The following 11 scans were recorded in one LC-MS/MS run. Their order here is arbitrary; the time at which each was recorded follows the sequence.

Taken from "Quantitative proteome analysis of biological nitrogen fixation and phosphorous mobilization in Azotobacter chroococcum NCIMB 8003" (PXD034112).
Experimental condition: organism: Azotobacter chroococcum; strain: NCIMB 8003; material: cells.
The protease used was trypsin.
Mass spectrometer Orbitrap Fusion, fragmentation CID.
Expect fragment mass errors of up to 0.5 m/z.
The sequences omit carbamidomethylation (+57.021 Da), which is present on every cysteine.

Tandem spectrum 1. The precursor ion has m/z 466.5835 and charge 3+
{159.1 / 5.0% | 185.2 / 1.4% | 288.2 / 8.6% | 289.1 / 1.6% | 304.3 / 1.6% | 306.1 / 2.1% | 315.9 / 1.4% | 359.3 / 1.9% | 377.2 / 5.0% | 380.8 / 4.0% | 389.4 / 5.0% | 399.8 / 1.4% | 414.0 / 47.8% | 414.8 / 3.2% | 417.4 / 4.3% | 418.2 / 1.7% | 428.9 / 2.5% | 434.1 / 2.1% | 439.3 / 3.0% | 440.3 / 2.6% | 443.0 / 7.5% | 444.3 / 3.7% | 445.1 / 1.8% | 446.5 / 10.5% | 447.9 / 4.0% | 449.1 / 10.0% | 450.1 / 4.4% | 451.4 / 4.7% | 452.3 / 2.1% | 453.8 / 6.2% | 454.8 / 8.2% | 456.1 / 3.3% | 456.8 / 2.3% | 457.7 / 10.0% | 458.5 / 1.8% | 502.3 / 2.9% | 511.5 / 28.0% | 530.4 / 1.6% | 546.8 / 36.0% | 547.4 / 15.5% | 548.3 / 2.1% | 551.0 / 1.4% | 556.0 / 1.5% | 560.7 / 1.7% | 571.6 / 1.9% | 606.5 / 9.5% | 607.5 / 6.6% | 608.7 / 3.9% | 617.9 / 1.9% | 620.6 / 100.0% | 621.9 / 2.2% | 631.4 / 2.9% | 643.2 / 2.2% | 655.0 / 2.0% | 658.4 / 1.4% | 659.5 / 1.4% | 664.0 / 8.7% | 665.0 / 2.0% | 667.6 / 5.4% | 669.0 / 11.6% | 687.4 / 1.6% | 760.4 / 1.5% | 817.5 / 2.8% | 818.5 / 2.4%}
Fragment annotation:
b2 159.1
b3-18 288.2
b3 306.1
b4 377.2
y11^3 414.0
y8^2 453.8
y9^2 511.5
y10^2 546.8
y11^2 620.6
y12^2 664.0
Hits:
#1 ASFADQGFLKGTR: 0.99
RT: 44.5 min

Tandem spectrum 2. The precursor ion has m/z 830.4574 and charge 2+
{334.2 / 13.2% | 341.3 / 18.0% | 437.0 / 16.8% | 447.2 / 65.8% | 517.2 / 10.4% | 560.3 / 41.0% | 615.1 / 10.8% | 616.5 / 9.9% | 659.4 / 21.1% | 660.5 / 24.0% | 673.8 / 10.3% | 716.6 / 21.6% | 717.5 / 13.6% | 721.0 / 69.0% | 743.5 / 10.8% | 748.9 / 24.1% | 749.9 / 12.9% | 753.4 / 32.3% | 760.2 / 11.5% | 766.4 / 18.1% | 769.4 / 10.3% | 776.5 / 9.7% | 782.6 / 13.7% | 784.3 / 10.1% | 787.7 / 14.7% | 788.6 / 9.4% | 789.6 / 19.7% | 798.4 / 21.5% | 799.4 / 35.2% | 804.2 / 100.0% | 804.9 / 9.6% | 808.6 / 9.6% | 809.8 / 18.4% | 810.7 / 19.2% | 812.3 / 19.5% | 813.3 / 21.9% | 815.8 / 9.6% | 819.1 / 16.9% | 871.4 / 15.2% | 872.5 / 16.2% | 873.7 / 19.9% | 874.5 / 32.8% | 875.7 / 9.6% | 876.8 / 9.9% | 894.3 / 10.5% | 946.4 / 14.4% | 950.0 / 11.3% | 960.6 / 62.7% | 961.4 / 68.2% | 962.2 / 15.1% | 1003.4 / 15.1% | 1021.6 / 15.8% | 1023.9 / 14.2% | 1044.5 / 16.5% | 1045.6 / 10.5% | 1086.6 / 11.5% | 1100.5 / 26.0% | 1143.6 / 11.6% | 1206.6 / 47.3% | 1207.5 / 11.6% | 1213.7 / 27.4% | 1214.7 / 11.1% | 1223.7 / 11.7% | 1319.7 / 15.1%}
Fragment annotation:
b3 341.3
y4 447.2
y5 560.3
y6 659.4
y12^2 660.5
b7-17 or y7-18 769.4
y8 874.5
y9 1021.6
b10 1100.5
y11 1206.6
y11 13C 1207.5
b11 1213.7
b11 13C 1214.7
y12 1319.7
Hits:
#1 LNILGQM[Oxidation]SQVIGQSR: 0.99
RT: 55.7 min

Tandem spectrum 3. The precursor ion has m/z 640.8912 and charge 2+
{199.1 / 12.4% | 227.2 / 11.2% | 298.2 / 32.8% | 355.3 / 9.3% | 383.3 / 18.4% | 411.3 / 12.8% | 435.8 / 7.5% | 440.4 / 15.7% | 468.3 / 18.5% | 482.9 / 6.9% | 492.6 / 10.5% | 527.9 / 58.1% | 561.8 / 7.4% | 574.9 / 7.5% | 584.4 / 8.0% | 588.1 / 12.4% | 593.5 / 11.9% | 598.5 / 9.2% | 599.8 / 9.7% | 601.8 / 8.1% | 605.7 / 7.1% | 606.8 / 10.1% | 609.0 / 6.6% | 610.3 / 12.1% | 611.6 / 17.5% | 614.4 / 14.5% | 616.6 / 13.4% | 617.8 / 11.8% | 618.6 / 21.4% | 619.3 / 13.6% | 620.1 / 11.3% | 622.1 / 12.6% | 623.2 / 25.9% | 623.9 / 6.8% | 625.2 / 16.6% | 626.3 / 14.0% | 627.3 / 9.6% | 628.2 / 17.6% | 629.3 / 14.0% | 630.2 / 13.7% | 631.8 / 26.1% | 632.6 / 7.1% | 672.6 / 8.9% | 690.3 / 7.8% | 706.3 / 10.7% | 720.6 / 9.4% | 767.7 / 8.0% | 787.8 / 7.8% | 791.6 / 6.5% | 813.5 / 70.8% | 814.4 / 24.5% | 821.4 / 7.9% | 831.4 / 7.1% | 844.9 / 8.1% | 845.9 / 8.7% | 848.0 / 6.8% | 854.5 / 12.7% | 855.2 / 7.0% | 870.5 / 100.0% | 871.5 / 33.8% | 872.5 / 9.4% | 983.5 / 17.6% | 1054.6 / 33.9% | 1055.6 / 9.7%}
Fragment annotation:
a2 199.1
b2 227.2
b3 298.2
a4 383.3
b4 411.3
y8^2 435.8
a5 440.4
b5 468.3
y9^2 492.6
y10^2 527.9
parent-18^2 631.8
y7 813.5
y7 13C 814.4
y8 870.5
y8 13C 871.5
y9 983.5
y10 1054.6
y10 13C 1055.6
Hits:
#1 LIALGPDALELR: 0.99
RT: 70.2 min

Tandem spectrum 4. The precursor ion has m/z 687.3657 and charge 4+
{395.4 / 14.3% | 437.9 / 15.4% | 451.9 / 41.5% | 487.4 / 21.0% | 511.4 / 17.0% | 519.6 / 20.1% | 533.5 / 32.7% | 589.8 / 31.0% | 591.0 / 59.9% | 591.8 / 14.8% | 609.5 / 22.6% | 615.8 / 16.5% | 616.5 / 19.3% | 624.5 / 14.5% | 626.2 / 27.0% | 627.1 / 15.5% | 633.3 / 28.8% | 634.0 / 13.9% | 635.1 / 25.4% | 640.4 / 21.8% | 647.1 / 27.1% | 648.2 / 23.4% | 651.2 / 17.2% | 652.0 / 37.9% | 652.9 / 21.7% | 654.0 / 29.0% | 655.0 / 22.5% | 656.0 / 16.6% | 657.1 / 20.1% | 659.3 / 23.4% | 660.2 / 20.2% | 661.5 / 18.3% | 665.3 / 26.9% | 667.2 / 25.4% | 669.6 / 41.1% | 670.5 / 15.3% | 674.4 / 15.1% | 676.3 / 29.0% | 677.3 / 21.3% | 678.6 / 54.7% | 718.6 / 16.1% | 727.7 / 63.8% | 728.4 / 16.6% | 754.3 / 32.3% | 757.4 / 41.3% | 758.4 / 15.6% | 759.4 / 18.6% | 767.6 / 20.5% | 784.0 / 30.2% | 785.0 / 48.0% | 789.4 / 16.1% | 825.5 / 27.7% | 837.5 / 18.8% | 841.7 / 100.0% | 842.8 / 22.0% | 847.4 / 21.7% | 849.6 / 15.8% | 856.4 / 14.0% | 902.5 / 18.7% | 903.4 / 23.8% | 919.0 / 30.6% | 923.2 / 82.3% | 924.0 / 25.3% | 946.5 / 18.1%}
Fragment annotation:
b6^2 395.4
b7^2 451.9
y4 511.4
b8^2 533.5
y10^2 589.8
b9^2 591.0
y5 626.2
y11^2 654.0
y12^2 727.7
y6 754.3
y13^2 784.0
b12^2 785.0
b6 789.4
y7 825.5
y14^2 841.7
b7 902.5
y15^2 923.2
Hits:
#1 KREFVEIYDLFKPQQAQDQAHR: 0.99
RT: 52.1 min

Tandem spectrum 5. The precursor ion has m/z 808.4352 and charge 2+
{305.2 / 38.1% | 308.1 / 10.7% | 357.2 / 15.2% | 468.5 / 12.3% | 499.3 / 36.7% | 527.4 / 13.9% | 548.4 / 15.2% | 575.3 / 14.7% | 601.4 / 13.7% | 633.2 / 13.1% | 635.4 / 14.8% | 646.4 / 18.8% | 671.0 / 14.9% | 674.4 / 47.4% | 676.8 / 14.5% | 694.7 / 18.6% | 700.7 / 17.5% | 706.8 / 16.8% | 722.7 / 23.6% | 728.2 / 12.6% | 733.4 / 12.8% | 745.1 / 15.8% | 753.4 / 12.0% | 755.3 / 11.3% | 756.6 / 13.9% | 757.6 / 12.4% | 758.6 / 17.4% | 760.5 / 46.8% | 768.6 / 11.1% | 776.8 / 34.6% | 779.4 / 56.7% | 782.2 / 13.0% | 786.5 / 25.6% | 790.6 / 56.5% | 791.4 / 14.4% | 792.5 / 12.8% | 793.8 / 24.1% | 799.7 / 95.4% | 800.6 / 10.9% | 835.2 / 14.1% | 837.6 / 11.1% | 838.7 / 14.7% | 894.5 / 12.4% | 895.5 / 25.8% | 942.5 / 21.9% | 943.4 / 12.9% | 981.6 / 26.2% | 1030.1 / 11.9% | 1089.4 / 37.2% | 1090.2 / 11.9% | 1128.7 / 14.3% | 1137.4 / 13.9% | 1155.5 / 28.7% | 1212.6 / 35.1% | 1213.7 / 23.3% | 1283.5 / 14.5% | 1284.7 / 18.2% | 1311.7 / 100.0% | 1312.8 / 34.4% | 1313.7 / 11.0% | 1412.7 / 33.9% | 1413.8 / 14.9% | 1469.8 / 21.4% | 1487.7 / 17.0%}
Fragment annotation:
y3 305.2
b3 357.2
a5 499.3
b5 527.4
y6 548.4
y7 635.4
a6 646.4
b6 674.4
y9 779.4
parent-18^2 799.7
b7 837.6
b8 894.5
y10 942.5
y10 13C 943.4
b9 981.6
y11 1089.4
b11 1155.5
b12 1212.6
b12 13C 1213.7
b13 1311.7
b13 13C 1312.8
b14 1412.7
b14 13C 1413.8
b15 1469.8
Hits:
#1 SRIGIFYGSSSGVTGK: 0.99
RT: 44.0 min

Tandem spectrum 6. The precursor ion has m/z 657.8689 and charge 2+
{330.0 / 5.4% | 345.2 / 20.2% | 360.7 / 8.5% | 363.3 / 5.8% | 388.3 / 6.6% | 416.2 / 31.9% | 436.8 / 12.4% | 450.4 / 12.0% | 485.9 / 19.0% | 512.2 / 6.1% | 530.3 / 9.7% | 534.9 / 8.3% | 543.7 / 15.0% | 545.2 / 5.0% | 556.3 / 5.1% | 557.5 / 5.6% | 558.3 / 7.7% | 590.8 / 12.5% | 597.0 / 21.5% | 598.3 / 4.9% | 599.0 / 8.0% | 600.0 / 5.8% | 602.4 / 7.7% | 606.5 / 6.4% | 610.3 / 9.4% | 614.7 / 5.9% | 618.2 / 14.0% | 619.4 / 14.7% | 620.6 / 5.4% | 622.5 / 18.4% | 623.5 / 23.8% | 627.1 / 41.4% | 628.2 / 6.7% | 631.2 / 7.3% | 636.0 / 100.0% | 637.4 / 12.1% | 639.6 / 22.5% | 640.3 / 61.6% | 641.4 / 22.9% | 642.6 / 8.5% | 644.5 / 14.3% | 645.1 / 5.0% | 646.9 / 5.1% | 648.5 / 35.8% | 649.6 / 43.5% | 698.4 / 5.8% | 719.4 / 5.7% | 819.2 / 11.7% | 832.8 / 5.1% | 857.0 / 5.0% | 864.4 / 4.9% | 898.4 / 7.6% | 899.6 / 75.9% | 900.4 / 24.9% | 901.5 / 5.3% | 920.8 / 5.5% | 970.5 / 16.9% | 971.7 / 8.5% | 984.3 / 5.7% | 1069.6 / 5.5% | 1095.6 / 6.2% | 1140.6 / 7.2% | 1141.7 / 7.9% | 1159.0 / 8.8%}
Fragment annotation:
y3 345.2
a4 388.3
b4 416.2
y8^2 450.4
b9^2 485.9
parent-18^2 648.5
y8 899.6
b9 970.5
b9 13C 971.7
b10 1069.6
y10-17 1095.6
b11 1140.6
Hits:
#1 TTGRPTLNEVAR: 0.95
RT: 28.1 min

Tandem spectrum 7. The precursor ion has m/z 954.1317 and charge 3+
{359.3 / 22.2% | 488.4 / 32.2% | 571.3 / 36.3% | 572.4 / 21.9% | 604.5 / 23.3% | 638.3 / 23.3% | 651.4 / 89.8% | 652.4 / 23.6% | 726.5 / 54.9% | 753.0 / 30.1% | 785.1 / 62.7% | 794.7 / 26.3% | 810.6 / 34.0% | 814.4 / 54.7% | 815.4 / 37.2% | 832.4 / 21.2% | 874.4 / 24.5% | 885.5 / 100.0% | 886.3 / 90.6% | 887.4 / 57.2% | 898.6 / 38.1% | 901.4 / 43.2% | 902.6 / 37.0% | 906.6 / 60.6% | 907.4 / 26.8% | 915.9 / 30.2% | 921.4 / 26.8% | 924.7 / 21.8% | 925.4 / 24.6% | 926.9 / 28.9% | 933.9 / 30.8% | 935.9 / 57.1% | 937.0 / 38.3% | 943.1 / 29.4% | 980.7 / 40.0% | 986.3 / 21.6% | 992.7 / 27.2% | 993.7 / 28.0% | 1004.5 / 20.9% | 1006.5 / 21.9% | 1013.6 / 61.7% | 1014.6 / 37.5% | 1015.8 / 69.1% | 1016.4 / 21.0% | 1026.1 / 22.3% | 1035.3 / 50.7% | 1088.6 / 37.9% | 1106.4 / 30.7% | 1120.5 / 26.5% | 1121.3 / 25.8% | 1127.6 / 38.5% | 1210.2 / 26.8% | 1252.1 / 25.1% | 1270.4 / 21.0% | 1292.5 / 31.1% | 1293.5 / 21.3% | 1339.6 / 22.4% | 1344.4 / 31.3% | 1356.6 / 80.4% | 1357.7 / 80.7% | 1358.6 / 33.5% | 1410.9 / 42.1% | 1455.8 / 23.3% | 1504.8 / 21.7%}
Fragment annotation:
y3 359.3
y4 488.4
y5 651.4
y5 13C 652.4
b14^2 753.0
y13^2 785.1
b15^2 810.6
y6 814.4
y6 13C 815.4
y7 885.5
y23^3 901.4
b8 921.4
b17^2 924.7
y8 1013.6
y8 13C 1014.6
b10 1120.5
y9 1127.6
y22^2 1270.4
b12 1292.5
b12 13C 1293.5
y11-17 1339.6
y11 1356.6
y11 13C 1357.7
y12 1455.8
b14 1504.8
Hits:
#1 GTYDDQLKAQGDLVDNNQAYYELAR: 0.99
RT: 61.5 min

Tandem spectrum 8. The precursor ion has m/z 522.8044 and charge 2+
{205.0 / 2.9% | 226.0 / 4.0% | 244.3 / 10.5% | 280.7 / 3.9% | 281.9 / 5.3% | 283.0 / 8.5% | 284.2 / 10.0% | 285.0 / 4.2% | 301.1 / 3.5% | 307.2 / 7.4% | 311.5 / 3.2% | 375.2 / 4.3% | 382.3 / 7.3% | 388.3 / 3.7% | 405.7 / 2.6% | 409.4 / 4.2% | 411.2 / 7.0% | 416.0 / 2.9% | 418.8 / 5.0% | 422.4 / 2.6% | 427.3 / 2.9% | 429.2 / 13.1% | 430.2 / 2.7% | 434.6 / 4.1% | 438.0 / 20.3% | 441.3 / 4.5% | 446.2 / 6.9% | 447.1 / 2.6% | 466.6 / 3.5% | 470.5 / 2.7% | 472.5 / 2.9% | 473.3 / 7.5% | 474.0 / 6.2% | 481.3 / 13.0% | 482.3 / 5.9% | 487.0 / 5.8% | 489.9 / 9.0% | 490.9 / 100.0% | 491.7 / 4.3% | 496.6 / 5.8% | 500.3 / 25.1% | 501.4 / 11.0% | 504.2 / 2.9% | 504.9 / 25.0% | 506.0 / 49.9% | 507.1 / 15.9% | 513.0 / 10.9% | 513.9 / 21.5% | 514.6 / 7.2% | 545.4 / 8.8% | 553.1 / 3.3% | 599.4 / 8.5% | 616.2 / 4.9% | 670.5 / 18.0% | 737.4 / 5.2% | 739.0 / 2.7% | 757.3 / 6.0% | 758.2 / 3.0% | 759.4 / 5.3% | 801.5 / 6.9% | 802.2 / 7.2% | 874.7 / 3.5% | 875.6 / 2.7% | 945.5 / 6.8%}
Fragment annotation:
y2 244.3
b4 375.2
y4 or b5-17 429.2
y9^2 438.0
b5 446.2
b5 13C 447.1
y5 500.3
y5 13C 501.4
parent-18^2 513.9
b6 545.4
y6 599.4
b7 616.2
y7 670.5
b9 801.5
y10 945.5
Hits:
#1 VAGM[Oxidation]AVAGKPK: 0.99
RT: 17.7 min

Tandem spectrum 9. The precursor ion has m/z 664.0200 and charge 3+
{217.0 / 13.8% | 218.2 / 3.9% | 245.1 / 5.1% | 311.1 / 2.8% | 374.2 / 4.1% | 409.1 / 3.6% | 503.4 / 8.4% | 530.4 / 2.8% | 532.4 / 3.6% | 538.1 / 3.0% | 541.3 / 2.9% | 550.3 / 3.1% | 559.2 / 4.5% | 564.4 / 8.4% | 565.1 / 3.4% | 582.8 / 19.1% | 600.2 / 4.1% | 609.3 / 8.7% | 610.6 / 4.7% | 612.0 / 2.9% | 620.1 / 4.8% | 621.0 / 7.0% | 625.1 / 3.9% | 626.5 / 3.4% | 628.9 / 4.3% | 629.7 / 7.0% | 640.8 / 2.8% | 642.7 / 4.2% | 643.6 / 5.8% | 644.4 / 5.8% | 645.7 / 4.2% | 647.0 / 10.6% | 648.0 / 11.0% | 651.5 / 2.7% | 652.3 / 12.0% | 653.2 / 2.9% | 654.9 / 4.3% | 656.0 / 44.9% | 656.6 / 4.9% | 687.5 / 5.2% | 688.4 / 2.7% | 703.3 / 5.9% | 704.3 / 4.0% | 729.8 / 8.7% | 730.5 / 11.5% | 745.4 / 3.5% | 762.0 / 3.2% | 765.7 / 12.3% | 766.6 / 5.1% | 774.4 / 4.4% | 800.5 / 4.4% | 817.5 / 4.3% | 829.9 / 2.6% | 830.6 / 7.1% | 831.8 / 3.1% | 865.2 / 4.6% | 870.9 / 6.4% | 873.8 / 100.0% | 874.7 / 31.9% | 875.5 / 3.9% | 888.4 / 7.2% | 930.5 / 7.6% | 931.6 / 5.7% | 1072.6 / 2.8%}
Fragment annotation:
a2 217.0
b2 245.1
b5 532.4
y17^3 582.8
b13^2 652.3
y6 687.5
y6 13C 688.4
y14^2 729.8
y15^2 765.7
y17^2 873.8
Hits:
#1 MISEAGDKVGADEKVAIEK: 0.99
RT: 36.1 min

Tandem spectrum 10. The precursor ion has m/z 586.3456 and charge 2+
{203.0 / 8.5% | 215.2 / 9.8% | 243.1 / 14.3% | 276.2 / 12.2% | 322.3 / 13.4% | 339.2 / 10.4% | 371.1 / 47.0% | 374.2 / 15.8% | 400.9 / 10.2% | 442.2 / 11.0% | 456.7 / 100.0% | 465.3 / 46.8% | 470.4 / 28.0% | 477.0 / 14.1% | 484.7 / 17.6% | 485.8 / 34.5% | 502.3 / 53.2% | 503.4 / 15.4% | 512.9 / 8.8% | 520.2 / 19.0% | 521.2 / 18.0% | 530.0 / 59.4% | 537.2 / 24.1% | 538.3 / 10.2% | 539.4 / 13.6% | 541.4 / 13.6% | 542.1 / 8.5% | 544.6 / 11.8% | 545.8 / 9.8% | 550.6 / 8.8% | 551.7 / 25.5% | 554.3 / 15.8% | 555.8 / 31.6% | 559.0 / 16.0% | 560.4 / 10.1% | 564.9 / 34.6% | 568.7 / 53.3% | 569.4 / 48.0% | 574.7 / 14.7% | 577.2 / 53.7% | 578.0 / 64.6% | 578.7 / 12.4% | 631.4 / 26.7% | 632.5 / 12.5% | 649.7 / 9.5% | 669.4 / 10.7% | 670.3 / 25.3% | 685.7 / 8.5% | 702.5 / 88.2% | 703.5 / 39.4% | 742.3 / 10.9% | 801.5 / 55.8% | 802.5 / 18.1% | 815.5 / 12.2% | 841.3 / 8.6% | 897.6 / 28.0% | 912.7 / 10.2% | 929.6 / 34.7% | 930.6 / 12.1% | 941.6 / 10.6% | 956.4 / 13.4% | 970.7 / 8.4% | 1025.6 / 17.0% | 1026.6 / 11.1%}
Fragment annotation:
a2 215.2
b2 243.1
b3 371.1
y3 374.2
a4 442.2
y8^2 465.3
b4 470.4
y4 502.3
y4 13C 503.4
y9^2 530.0
b5 541.4
parent-18^2 577.2
y5 631.4
y5 13C 632.5
b6 670.3
y6 702.5
y6 13C 703.5
y7 801.5
y7 13C 802.5
b8 897.6
y8 929.6
y8 13C 930.6
b9 1025.6
b9 13C 1026.6
Hits:
#1 IEQVAEKVQK: 0.99
RT: 22.7 min

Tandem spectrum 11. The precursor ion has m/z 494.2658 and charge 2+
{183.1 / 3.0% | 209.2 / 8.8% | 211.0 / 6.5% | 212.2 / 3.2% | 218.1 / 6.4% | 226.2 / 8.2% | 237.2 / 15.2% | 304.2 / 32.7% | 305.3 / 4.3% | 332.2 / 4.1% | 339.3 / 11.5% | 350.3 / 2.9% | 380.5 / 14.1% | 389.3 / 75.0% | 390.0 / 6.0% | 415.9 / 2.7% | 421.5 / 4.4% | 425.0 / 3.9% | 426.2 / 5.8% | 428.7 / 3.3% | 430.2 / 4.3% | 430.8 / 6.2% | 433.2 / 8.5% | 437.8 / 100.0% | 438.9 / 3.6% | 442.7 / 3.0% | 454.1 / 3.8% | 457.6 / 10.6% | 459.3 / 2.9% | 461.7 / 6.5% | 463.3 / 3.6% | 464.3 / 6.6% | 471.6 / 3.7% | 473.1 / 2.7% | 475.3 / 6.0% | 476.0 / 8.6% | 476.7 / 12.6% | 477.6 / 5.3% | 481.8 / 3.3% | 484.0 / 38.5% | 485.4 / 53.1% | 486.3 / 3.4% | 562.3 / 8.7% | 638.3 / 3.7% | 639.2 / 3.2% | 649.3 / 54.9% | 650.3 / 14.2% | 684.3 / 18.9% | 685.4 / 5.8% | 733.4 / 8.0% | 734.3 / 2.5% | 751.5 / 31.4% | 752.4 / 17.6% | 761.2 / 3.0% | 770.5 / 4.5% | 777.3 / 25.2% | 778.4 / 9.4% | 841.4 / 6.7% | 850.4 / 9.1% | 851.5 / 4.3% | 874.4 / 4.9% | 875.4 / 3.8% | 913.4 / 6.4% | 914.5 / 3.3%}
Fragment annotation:
a2 183.1
y2 304.2
b3 339.3
y6^2 389.3
y3 433.2
y7^2 437.8
parent-18^2 485.4
y4 562.3
y5 649.3
y5 13C 650.3
b6 684.3
b6 13C 685.4
y6 777.3
y6 13C 778.4
y7 874.4
Hits:
#1 LPKSEEER: 0.99
RT: 17.2 min